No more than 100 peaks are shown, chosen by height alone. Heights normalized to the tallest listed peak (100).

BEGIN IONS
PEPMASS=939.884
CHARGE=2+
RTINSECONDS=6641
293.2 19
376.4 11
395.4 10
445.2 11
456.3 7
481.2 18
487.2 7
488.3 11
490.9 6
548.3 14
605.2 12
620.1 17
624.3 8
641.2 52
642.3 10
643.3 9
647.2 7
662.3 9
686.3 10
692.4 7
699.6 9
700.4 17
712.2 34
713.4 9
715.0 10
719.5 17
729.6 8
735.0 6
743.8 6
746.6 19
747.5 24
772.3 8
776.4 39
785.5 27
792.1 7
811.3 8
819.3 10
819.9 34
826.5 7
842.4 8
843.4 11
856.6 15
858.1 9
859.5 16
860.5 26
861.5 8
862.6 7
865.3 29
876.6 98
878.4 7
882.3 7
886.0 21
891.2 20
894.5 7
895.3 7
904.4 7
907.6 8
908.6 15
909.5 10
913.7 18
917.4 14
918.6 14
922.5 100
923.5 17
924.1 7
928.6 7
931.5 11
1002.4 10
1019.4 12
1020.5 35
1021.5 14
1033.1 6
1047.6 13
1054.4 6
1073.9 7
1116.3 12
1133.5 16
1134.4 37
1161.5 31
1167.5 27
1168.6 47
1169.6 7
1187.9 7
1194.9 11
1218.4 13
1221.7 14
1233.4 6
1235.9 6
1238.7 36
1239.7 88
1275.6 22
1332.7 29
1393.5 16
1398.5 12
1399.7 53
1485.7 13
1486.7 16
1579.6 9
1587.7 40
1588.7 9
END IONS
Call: [TMT6plex]-AWC[Carbamidomethyl]VNC[Carbamidomethyl]FAC[Carbamidomethyl]STC[Carbamidomethyl]N
Posterior probability: 0.99
Mods: a TMT 6/10/11-plex tag on the N-terminus, carbamidomethylation on C3, carbamidomethylation on C6, carbamidomethylation on C9 and carbamidomethylation on C12
Calculated mass: 1877.7520 Da
Explained intensity: 25%
Bonds covered: 10 of 12
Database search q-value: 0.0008
Observed mass: 1877.753 Da
Cleavage: one end was not made by the enzyme
Residues whose order the peaks leave open: A1-W2, C12-N13
Annotated peaks:
293.2 → y2
481.2 → y4
487.2 → b2
624.3 → y5-NH3
641.2 → y5
642.3 → y5 isotope
647.2 → b3
712.2 → y6
713.4 → y6 isotope
746.6 → b4
843.4 → b5-NH3
859.5 → y7
860.5 → b5
861.5 → b5 isotope
1002.4 → b6-H2O
1019.4 → y8
1020.5 → b6
1021.5 → b6 isotope
1116.3 → y9-NH3
1133.5 → y9
1167.5 → b7
1221.7 → b8-NH3
1238.7 → b8
1398.5 → b9
1485.7 → b10

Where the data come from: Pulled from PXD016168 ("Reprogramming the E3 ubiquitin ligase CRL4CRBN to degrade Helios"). Species sampled: Homo sapiens. The sample: run type: fraction series; strain: Jurkat; material: cells; health: T-cell acute lymphoblastic leukemia cell line; time: 4 hours; tmt channels: vehicle (DMSO) x3, ALV1 1 µM, ALV2 1 µM; fraction: 23. Cleaved with trypsin. Instrument used: Orbitrap Fusion Lumos. Fragmentation used: CID. Fragment tolerance: 0.5 m/z.